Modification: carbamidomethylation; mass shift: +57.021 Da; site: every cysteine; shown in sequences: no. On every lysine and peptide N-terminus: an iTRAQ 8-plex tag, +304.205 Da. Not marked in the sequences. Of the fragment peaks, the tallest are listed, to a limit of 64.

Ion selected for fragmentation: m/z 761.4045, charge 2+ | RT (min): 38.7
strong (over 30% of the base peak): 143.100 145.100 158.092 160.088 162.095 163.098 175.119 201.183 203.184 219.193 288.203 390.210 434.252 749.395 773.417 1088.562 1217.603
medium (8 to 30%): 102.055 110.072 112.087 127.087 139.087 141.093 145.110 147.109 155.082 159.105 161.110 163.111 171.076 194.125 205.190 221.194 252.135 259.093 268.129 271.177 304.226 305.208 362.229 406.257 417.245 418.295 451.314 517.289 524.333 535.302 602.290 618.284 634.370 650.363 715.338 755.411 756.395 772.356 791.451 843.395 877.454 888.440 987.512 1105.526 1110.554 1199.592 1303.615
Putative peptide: ETVDQVEELR, probability 99%
PTMs: only the fixed ones; Formula: C57[13C]7H108N17[15N]O24; Calculated monoisotopic mass: 1520.7989 Da; Precursor mass error: -2.9 ppm; Intensity explained: 35%; Backbone bonds with an ion: 8 of 9; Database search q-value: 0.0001; Protein's organism: Homo sapiens; Neutral mass: 1520.794 Da
Ions assigned:
| m/z | ion |
|---|---|
| 175.119 | y1 |
| 288.203 | y2 |
| 434.252 | b1 |
| 773.417 | y6 |
| 1088.562 | y9 |
| 749.395 | b4 |
| 158.092 | y1-NH3 |
| 877.454 | b5 |
| 417.245 | y3 |
| 888.440 | y7 |
| 535.302 | b2 |
| 987.512 | y8 |
| 755.411 | y6-H2O |
| 756.395 | y6-NH3 |
| 271.177 | y2-NH3 |
| 112.087 | imm R-NH3 |
| 406.257 | a1 |
| 634.370 | b3 |
| 517.289 | b2-H2O |
| 102.055 | imm E |

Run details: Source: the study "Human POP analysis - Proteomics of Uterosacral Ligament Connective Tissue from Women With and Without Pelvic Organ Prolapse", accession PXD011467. Origin (species): Homo sapiens. Experimental condition: material: uterosacral ligament connective tissue. Cleaved with trypsin. Acquired on Q Exactive.